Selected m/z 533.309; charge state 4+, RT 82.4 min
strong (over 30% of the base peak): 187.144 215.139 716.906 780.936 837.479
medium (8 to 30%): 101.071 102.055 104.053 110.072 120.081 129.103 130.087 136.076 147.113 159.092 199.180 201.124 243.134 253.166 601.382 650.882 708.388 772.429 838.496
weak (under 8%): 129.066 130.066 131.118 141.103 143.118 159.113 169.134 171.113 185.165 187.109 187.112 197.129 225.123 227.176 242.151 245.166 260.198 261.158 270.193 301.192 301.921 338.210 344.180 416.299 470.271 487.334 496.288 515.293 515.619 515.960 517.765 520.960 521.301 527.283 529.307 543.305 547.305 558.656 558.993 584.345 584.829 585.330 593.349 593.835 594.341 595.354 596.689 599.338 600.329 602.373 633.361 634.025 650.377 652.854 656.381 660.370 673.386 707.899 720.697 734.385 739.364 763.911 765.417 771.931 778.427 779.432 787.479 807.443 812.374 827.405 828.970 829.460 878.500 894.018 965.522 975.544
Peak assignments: 147.113 y(1)+ +K, 416.299 y(3)+ +LR, 487.334 y(4)+ +A, 601.382 y(5)+ +N, 301.192 y(5)++, 787.479 y(7)+ +SV, 975.544 y(9)+ +GM, 673.386 y(12)++ +TRI, 716.906 y(13)++ +S, 780.936 y(14)++ +Q, 520.960 y(14)+++, 837.479 y(15)++ +L, 558.656 y(15)+++, 894.018 y(16)++ +L, 215.139 b(2)+ +TL, 344.180 b(3)+ +E, 765.417 b(14)++, 129.103 y(1)-H2O+, 130.087 y(1)-NH3+, 584.345 y(5)-NH3+, 707.899 y(13)-H2O++, 708.388 y(13)-NH3++, 771.931 y(14)-H2O++, 772.429 y(14)-NH3++, 828.970 y(15)-NH3++, 197.129 b(2)-H2O+, 187.144 a(2)+, 143.118 internal IG-CO, 159.113 internal SV-CO, 171.113 internal IG, 187.109 internal SV, 199.180 internal LL-CO, 225.123 internal LE-H2O, 227.176 internal LL, 242.151 internal LQ, 243.134 internal LE, 270.193 internal RI, 101.071 imm. Q, 102.055 imm. E, 104.053 imm. M, 558.993 y(15)+++ M+1
Possible sequences:
#1 TLELLQSTRIGMSVNALRK (prob. 99%)
Calculated mass: 2129.1991 Da
Bond coverage: 12 of 18
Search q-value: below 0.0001
Protein: Transcription elongation factor A protein 1 (Tcea1, P10711)
Observed mass: 2129.207 Da

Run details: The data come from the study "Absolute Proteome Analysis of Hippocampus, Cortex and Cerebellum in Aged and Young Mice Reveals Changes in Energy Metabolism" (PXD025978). Biological source: Mus musculus. Sample details: strain: C57BL/10J; extract: SDS lysate, MED FASP LysC and trypsin digest. The peptides come from proteins digested with trypsin. MS2 spectra: HCD, acquired on Q Exactive HF.